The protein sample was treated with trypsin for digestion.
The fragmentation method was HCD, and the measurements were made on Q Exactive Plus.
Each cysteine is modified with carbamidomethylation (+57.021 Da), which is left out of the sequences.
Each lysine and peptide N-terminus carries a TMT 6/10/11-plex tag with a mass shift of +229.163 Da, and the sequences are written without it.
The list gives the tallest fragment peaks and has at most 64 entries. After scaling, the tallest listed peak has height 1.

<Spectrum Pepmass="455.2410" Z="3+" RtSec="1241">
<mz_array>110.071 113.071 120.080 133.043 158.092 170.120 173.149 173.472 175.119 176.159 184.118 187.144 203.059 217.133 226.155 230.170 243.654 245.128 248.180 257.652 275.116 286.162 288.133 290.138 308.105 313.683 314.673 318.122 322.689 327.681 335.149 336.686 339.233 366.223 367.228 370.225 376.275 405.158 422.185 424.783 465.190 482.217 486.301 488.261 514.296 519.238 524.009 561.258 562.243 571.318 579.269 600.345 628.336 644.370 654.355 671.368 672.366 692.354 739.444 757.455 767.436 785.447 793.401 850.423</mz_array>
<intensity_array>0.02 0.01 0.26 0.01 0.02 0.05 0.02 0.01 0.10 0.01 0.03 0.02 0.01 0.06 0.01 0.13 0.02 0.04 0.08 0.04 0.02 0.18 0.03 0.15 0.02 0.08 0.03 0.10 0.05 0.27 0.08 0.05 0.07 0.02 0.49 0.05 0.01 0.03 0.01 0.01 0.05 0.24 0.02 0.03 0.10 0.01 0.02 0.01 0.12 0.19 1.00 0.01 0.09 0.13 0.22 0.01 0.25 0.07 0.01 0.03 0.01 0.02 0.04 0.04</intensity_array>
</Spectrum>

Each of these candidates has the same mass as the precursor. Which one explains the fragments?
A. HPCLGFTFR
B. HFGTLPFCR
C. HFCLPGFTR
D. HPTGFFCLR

Choice B, HFGTLPFCR.

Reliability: high, 99%
Identified fragments: 110.071 (immonium H); 120.080 (immonium F); 133.043 (immonium C(cam)); 158.092 (y1-NH3); 175.119 (y1); 184.118 (b1²⁺); 217.133 (internal PF-CO); 230.170 (cleaved tag); 245.128 (internal PF); 257.652 (b2²⁺); 286.162 (b3²⁺); 290.138 (y4²⁺); 308.105 (internal FC); 318.122 (y2-NH3); 327.681 (b4-H2O²⁺); 335.149 (y2); 336.686 (b4²⁺); 339.233 (a1); 367.228 (b1); 405.158 (internal PFC); 465.190 (y3-NH3); 482.217 (y3); 486.301 (a2); 514.296 (b2); 561.258 (y4-H2O); 562.243 (y4-NH3); 571.318 (b3); 579.269 (y4); 644.370 (a4); 654.355 (b4-H2O); 672.366 (b4); 692.354 (y5); 757.455 (a5); 767.436 (b5-H2O); 785.447 (b5); 793.401 (y6); 850.423 (y7)